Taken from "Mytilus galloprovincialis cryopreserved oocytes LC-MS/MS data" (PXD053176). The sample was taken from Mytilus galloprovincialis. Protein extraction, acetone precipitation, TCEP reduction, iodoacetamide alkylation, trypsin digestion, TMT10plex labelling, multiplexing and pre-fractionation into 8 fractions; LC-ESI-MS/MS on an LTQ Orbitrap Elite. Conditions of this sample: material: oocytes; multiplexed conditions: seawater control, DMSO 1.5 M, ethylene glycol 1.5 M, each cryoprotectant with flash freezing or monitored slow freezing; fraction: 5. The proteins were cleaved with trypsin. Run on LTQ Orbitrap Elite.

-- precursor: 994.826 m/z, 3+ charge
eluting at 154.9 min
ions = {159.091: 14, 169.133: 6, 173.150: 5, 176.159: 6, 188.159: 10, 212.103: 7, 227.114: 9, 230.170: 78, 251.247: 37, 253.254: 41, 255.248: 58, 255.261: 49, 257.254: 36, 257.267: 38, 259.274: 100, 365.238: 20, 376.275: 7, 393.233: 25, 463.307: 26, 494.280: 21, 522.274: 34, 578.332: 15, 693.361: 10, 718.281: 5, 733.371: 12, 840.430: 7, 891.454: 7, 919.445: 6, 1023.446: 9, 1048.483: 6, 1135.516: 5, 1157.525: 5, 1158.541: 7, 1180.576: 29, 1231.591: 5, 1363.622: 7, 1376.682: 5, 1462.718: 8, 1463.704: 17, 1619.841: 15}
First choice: (+229.16)-YEPNWESIDSRPVPGWFDDSK(+229.16) [confident]
Modified residues: a TMT 6/10/11-plex tag on the N-terminus and a TMT 6/10/11-plex tag on K21; Monoisotopic mass: 2981.4601 Da; Explained intensity: 45%; Bonds covered: 14 of 20; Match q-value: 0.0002
Ions assigned:
376.275: y1
463.307: y2
578.332: y3
693.361: y4
840.430: y5
1180.576: y8
1376.682: y10
1619.841: y12
393.233: b1
522.274: b2
733.371: b4
919.445: b5
1048.483: b6
1135.516: b7
1363.622: b9
1231.591: b8-NH3
365.238: a1
494.280: a2
891.454: a5
718.281: int(PGWFDD)
159.091: imm(W)
230.170: whole tag